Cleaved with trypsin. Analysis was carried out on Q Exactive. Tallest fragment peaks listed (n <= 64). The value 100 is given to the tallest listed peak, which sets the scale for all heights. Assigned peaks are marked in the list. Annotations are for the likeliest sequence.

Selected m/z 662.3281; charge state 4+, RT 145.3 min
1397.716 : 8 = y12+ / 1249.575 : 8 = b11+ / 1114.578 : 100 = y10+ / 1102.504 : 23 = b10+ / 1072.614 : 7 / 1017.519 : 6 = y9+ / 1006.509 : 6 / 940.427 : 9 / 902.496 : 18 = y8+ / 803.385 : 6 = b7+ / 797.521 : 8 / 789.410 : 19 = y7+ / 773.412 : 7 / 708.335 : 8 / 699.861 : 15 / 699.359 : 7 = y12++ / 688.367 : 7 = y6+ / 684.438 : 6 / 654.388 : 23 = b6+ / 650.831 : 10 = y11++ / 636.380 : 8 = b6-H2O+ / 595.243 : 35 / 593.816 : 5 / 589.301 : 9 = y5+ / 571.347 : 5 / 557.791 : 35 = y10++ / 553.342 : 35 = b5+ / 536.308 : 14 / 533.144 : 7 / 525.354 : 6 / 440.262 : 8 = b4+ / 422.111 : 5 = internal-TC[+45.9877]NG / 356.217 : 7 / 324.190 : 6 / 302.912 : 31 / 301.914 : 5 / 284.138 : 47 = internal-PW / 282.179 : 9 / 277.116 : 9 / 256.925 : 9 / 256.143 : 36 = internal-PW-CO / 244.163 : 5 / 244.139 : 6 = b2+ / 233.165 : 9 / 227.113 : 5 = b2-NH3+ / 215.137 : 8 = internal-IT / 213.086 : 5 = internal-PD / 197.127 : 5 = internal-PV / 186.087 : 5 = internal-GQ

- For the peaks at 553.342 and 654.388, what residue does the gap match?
  Measured gap 101.046 versus residue mass 101.048: a match to threonine (T).

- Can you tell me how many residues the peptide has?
  The peptide has 23 residues.

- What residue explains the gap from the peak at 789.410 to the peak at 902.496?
  With a residue mass of 113.084, leucine or isoleucine (L/I) matches the gap of 113.086.

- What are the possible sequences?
  SRPVITC[+45.9877]NGQFPWPDITVNKGDR - very high, 99%